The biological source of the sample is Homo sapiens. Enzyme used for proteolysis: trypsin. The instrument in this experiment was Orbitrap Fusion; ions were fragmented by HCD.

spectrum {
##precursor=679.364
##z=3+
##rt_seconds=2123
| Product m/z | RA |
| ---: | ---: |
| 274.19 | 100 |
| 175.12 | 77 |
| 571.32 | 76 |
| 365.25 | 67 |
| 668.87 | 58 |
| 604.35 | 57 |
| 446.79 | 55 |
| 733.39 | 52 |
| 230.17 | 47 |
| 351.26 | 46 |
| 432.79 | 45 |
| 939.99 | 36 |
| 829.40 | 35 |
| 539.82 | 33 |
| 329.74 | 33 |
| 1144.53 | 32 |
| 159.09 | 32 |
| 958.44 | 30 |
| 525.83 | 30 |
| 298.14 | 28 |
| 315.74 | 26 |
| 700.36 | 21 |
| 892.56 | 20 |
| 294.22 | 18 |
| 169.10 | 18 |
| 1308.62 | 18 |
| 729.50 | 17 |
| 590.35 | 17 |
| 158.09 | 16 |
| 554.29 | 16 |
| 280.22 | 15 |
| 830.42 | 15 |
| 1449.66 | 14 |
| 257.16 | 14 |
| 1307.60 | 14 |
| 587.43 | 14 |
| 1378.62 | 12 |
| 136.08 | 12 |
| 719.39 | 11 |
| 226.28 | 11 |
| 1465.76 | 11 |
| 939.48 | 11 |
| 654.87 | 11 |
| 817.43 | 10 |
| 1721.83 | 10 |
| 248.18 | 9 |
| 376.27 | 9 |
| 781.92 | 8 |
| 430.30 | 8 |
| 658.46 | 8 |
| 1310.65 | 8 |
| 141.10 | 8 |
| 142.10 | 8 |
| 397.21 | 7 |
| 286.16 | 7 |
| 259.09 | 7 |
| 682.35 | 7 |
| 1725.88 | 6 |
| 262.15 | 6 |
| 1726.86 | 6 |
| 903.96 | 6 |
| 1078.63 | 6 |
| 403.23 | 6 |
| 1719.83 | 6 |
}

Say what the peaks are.
175.12 = y1+ +R, 274.19 = y2+ +V, 403.23 = y3+ +E, 571.32 = y5+ +PA, 286.16 = y5++, 700.36 = y6+ +E, 829.40 = y7+ +E, 958.44 = y8+ +E, 1144.53 = y9+ +W, 1307.60 = y10+ +Y, 1378.62 = y11+ +A, 1449.66 = y12+ +A, 587.43 = b1+ +(tmt)-K(tmt), 294.22 = b1++, 658.46 = b2+ +A, 329.74 = b2++, 729.50 = b3+ +A, 365.25 = b3++, 892.56 = b4+ +Y, 446.79 = b4++, 1078.63 = b5+ +W, 539.82 = b5++, 604.35 = b6++ +E, 668.87 = b7++ +E, 1465.76 = b8+ +E, 733.39 = b8++, 781.92 = b9++ +P, 817.43 = b10++ +A, 158.09 = y1-NH3+, 257.16 = y2-NH3+, 554.29 = y5-NH3+, 682.35 = y6-H2O+, 141.10 = PA-CO internal, 169.10 = PA internal, 259.09 = EE internal, 298.14 = EPA internal, 397.21 = PAEV internal, 136.08 = imm. Y, 159.09 = imm. W, 230.17 = tag ion

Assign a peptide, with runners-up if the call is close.
(tmt)-K(tmt)AAYWEEEPAEVR, 99%